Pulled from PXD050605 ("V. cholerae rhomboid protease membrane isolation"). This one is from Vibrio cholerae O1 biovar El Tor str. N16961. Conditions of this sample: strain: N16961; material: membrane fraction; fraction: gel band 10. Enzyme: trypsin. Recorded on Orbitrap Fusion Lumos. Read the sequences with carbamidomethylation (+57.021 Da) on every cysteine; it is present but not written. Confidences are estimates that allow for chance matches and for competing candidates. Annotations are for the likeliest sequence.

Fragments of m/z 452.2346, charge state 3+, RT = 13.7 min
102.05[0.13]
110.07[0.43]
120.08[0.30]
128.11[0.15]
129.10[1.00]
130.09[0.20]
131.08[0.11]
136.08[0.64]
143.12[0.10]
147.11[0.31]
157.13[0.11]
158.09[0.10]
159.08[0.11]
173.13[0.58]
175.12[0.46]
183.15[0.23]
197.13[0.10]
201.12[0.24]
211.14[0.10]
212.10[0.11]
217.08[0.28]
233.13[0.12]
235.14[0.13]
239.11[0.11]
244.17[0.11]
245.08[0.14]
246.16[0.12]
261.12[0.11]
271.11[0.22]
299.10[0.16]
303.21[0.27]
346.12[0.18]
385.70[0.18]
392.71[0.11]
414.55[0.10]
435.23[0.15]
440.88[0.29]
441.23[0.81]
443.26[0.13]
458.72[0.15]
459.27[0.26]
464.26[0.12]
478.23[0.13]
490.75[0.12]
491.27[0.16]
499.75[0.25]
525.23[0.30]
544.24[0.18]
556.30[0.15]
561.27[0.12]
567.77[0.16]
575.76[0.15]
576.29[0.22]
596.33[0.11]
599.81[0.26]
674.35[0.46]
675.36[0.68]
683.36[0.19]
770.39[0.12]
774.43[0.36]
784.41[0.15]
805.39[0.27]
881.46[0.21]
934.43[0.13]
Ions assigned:
175.12  y1 +R
459.27  y4 +ANV
596.33  y5 +H
683.36  y6 +S
784.41  y7 +T
392.71  y7²⁺
881.46  y8 +P
441.23  y8²⁺
212.10  b2 +NP
158.09  y1-NH3
110.07  imm(H)
136.08  imm(Y)
Plausible peptides: {"NPYVPTSHANVR": 0.99}
Modifications: none
Mass error: +2.2 ppm
Explained intensity: 25%
Bonds covered: 7 of 11
Source protein: Oxygen-dependent coproporphyrinogen-III oxidase (hemF, Q9KVT4)
Location: 106-117
Taxon: Vibrio cholerae
Precursor neutral mass: 1353.682 Da
Order not shown by the fragments: N1-P2, Y3-V4, A9-V11